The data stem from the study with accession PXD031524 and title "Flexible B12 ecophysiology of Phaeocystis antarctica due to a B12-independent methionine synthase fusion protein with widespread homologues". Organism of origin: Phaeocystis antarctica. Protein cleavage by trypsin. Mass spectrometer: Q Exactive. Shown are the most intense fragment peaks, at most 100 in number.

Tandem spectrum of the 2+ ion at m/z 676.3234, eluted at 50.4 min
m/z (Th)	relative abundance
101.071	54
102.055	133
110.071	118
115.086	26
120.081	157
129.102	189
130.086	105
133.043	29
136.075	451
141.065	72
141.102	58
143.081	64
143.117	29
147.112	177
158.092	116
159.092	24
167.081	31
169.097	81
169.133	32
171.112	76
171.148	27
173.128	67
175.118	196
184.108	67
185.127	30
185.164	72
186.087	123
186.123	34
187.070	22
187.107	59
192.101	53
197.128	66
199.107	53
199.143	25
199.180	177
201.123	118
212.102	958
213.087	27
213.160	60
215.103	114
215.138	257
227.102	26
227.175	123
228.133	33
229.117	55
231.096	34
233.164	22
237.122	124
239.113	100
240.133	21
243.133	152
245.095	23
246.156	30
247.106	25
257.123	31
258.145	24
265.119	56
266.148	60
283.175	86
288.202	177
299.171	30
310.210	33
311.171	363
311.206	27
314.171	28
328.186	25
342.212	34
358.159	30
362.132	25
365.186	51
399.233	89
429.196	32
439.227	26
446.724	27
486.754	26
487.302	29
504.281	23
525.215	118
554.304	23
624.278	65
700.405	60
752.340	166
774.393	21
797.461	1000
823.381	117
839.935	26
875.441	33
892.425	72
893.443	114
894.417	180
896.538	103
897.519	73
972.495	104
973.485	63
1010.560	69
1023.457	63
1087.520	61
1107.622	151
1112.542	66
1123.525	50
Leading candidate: YTDPTEEIDLR
ID confidence: 0.99
Could also be: none close
Modifications: none | Calculated monoisotopic mass: 1350.6303 Da | Bond coverage: 6 of 10 | From protein: PH domain-containing protein (PANT1444_LOCUS4471, A0A7S0E817) | Position in protein: 66-76 | Precursor neutral mass: 1350.632 Da | Residues whose order the peaks leave open: Y1-T2, E6-D9
Labelled peaks:
* 102.055 = imm(E)
* 136.075 = imm(Y)
* 158.092 = y1-NH3
* 175.118 = y1
* 237.122 = a2
* 247.106 = b2-H2O
* 265.119 = b2
* 288.202 = y2
* 314.171 = y5-H2O(2+)
* 362.132 = b3-H2O
* 486.754 = y8(2+)
* 774.393 = y6
* 875.441 = y7
* 972.495 = y8
* 1087.520 = y9